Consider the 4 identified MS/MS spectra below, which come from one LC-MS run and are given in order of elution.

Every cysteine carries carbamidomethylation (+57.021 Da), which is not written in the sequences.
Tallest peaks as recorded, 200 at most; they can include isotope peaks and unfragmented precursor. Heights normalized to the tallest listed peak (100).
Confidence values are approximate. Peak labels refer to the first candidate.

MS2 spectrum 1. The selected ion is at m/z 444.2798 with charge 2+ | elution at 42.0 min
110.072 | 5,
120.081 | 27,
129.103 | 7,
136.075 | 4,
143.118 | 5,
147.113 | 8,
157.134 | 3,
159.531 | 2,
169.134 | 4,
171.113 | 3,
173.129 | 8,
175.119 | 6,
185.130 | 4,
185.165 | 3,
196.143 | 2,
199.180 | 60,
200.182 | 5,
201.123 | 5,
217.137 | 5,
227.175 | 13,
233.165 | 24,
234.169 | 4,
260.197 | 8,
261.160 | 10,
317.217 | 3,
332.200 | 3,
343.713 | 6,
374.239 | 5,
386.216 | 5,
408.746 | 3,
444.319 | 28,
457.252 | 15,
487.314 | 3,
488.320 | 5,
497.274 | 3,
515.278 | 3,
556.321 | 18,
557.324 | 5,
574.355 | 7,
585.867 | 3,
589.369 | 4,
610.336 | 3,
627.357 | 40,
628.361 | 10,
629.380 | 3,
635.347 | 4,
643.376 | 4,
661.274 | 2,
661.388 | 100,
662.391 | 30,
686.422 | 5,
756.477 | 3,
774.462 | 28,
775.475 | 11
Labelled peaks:
m/z 147.113: y1
m/z 260.197: y2
m/z 317.217: y3
m/z 374.239: y4
m/z 574.355: y6
m/z 661.388: y7
m/z 227.175: b2
m/z 129.103: y1-H2O
m/z 643.376: y7-H2O
m/z 199.180: a2
m/z 143.118: int. LG-CO
m/z 171.113: int. LG
m/z 173.129: int. LS-CO
m/z 201.123: int. LS
m/z 200.182: a2 isotope
m/z 662.391: y7 isotope
Rank 1: LLSSLGGIK, probability 99%
Modified residues: none
Precursor error: -4.2 ppm
Intensity explained: 46%
Cleavages seen: 6 of 8
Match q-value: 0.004
Source protein: Stalled ribosome sensor GCN1 (Gcn1, F1LRI5)
Likely also present: LFAVAPNR (2+, m/z 444.26): y1 175.119, b2 261.160, y3 386.216, y4 457.252, y5 556.321, y6 627.357

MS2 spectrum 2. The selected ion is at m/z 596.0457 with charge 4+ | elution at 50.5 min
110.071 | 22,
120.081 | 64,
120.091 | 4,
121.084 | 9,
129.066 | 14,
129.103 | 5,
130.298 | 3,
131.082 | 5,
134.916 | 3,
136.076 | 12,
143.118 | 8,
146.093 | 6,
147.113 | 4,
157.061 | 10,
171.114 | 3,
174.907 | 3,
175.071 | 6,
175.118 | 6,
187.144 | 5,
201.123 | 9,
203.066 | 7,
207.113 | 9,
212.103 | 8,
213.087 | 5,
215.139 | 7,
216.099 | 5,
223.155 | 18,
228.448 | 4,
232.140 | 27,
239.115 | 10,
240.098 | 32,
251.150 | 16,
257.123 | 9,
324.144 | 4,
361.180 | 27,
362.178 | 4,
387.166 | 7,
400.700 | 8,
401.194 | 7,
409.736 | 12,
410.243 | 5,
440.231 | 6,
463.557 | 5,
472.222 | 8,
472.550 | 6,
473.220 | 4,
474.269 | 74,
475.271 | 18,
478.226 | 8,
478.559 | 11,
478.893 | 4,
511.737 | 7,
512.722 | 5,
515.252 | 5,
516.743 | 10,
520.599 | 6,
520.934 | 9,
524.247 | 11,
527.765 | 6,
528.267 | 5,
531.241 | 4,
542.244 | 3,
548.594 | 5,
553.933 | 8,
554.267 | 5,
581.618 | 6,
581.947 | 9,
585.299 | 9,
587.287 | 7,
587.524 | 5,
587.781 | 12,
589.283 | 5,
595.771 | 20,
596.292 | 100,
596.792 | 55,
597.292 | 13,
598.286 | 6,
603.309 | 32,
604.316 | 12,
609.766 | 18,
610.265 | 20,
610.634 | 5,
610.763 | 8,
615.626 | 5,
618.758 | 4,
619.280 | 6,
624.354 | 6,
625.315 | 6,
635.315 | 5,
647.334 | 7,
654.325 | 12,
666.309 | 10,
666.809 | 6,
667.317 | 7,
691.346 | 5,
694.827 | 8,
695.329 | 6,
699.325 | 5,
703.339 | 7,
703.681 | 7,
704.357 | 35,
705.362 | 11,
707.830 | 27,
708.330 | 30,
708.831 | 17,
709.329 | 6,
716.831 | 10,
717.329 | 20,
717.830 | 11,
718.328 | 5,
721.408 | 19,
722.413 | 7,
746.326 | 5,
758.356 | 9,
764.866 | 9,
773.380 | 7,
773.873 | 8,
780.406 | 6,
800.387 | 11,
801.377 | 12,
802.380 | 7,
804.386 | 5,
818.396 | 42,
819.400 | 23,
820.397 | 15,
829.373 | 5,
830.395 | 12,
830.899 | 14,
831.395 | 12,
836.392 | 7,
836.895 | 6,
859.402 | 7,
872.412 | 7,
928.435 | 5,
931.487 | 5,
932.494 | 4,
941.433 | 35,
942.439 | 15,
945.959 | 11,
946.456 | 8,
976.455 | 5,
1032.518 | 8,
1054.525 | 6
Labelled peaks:
m/z 175.118: y1
m/z 232.140: y2
m/z 361.180: y3
m/z 474.269: y4
m/z 603.309: y5
m/z 704.357: y6
m/z 818.396: y7
m/z 931.487: y8
m/z 1032.518: y9
m/z 945.959: y17 2+
m/z 257.123: b2
m/z 717.329: b19 3+
m/z 585.299: y5-H2O
m/z 800.387: y7-H2O
m/z 801.377: y7-NH3
m/z 400.700: y7-H2O 2+
m/z 401.194: y7-NH3 2+
m/z 1054.525: y19-NH3 2+
m/z 239.115: b2-H2O
m/z 240.098: b2-NH3
m/z 387.166: b3-NH3
m/z 758.356: b7-H2O
m/z 512.722: b9-H2O 2+
m/z 609.766: b11-H2O 2+
m/z 610.265: b11-NH3 2+
m/z 666.309: b12-H2O 2+
m/z 716.831: b13-H2O 2+
m/z 773.380: b14-H2O 2+
m/z 773.873: b14-NH3 2+
m/z 830.395: b15-H2O 2+
m/z 830.899: b15-NH3 2+
m/z 187.144: int. LT-CO
m/z 215.139: int. LT
m/z 216.099: int. NT
m/z 223.155: int. HL-CO
m/z 251.150: int. HL
m/z 473.220: int. TELE
m/z 110.071: imm(H)
m/z 120.081: imm(F)
m/z 121.084: imm(F) isotope
m/z 475.271: y4 isotope
m/z 604.316: y5 isotope
m/z 610.763: b11-NH3 2+ isotope
m/z 666.809: b12-H2O 2+ isotope
m/z 705.362: y6 isotope
m/z 802.380: y7-NH3 isotope
m/z 819.400: y7 isotope
m/z 820.397: y7 2nd isotope
m/z 831.395: b15-NH3 2+ isotope
m/z 932.494: y8 isotope
m/z 946.456: y17 2+ isotope
Rank 1: QQFSGIDEHGHLTINTELEGR, probability 90%
Modified residues: none
Precursor error: +5.4 ppm
Intensity explained: 48%
Cleavages seen: 11 of 20
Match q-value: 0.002
Source protein: Nidogen 1 (Nid1, F1LM84)

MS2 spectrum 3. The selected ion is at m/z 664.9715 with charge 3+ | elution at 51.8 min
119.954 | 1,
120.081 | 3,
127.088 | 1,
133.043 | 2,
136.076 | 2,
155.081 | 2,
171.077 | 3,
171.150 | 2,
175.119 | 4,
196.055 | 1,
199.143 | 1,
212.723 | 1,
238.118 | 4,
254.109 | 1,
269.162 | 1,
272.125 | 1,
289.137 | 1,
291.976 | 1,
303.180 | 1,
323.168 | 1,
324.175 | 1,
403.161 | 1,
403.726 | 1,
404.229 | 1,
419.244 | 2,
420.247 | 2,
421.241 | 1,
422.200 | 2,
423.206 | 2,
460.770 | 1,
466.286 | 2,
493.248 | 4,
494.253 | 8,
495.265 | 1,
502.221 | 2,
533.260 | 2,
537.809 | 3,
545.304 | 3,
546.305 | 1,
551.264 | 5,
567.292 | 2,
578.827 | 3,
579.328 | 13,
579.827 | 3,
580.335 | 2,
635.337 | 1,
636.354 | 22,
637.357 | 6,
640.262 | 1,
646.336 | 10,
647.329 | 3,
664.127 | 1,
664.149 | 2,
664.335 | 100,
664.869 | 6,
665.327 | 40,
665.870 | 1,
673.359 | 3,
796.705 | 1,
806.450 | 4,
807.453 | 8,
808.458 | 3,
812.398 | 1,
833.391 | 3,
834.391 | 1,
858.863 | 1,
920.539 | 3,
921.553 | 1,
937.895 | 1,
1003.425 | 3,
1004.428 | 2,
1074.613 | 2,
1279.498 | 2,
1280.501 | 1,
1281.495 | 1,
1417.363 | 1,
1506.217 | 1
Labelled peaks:
m/z 175.119: y1
m/z 303.180: y2
m/z 545.304: y4
m/z 673.359: y5
m/z 833.391: y6
m/z 640.262: y10 2+
m/z 199.143: b2
m/z 171.150: a2
m/z 133.043: imm(C(cam))
m/z 546.305: y4 isotope
m/z 834.391: y6 isotope
Rank 1: VVMDGVISDDECQELQR, probability 90%
Modified residues: only the fixed ones
Precursor error: -0.1 ppm
Intensity explained: 6%
Cleavages seen: 7 of 16
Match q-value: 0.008

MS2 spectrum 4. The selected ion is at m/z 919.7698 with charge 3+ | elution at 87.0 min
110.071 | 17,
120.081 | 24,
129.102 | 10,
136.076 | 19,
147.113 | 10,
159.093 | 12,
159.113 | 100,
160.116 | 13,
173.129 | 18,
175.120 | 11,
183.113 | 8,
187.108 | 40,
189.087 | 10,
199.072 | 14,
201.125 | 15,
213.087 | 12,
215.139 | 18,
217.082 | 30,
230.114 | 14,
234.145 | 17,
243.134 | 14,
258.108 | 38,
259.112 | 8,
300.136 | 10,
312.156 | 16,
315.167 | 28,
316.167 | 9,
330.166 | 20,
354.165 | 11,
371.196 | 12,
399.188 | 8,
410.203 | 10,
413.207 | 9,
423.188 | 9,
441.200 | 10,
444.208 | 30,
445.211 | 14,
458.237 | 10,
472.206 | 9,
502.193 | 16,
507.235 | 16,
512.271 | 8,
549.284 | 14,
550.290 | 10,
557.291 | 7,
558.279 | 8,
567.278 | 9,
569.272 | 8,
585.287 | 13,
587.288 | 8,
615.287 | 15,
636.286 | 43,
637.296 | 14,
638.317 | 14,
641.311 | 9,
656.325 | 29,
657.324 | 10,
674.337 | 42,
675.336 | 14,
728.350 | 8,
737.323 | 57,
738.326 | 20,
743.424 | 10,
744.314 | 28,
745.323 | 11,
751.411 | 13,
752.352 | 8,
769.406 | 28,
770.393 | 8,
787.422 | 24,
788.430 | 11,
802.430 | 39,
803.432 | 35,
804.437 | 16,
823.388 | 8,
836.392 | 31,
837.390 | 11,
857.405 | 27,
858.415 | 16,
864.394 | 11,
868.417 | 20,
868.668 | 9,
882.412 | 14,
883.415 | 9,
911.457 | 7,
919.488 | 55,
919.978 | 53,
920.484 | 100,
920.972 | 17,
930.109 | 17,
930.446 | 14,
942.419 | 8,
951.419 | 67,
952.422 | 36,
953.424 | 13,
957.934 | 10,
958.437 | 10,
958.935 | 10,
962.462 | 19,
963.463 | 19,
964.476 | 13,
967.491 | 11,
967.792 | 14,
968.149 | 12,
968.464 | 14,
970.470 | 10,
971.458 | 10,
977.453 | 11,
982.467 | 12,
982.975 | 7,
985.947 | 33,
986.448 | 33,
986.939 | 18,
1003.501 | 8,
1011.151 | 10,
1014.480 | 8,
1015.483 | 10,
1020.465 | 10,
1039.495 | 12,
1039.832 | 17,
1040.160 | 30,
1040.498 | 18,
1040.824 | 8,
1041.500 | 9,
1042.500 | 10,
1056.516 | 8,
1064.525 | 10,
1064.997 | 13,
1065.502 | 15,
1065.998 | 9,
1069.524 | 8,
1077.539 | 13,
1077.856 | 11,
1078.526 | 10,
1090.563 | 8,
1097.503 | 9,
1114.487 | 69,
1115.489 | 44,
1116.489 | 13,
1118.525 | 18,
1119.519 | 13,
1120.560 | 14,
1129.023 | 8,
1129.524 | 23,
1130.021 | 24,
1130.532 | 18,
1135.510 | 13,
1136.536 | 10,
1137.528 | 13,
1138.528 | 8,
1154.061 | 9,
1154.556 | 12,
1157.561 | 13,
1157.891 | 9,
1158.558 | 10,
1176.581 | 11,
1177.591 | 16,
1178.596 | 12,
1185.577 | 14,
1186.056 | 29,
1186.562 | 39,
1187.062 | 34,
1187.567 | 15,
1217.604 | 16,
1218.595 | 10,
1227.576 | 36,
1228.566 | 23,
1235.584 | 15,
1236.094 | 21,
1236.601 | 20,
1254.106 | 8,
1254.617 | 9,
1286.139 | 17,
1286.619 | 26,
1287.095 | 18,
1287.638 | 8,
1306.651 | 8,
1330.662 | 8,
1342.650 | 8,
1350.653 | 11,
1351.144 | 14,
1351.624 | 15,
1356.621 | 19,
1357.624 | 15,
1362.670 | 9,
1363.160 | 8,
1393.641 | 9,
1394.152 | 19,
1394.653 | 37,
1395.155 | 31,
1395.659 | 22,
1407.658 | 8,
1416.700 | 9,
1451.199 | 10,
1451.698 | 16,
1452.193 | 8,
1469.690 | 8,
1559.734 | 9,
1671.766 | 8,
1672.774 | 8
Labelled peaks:
m/z 175.120: y1
m/z 507.235: y4
m/z 636.286: y5
m/z 737.323: y6
m/z 836.392: y7
m/z 951.419: y8
m/z 1114.487: y9
m/z 1227.576: y10
m/z 1356.621: y11
m/z 1469.690: y12
m/z 1671.766: y14
m/z 985.947: y17 2+
m/z 1042.500: y18 2+
m/z 1235.584: y22 2+
m/z 1350.653: y24 2+
m/z 674.337: b7
m/z 787.422: b8
m/z 977.453: y17-NH3 2+
m/z 1176.581: y21-NH3 2+
m/z 472.206: b5-H2O
m/z 585.287: b6-H2O
m/z 656.325: b7-H2O
m/z 769.406: b8-H2O
m/z 312.156: int. VTE-H2O
m/z 330.166: int. VTE
m/z 444.208: int. VTEN
m/z 136.076: imm(Y)
m/z 445.211: int. VTEN isotope
m/z 657.324: b7-H2O isotope
m/z 675.336: b7 isotope
m/z 738.326: y6 isotope
m/z 788.430: b8 isotope
m/z 837.390: y7 isotope
m/z 952.422: y8 isotope
m/z 953.424: y8 2nd isotope
m/z 986.448: y17 2+ isotope
m/z 1115.489: y9 isotope
m/z 1116.489: y9 2nd isotope
m/z 1236.094: y22 2+ isotope
m/z 1236.601: y22 2+ 2nd isotope
m/z 1351.144: y24 2+ isotope
m/z 1357.624: y11 isotope
m/z 1672.774: y14 isotope
Rank 1: GTETTLALPMASDLELYDVTENSMR, probability 99%
Modified residues: none
Precursor error: -0.3 ppm
Intensity explained: 29%
Cleavages seen: 15 of 24
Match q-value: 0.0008
Source protein: Collagen alpha-1(XIV) chain (Col14a1, A6HRH1)

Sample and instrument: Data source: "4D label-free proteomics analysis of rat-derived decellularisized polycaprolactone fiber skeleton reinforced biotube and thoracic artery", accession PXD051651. The sample analysed here came from Rattus norvegicus. Sample conditions: material: decellularized polycaprolactone fiber reinforced biotube. Peptides were generated by digestion with trypsin. Instrument: Orbitrap Fusion; fragmentation: HCD.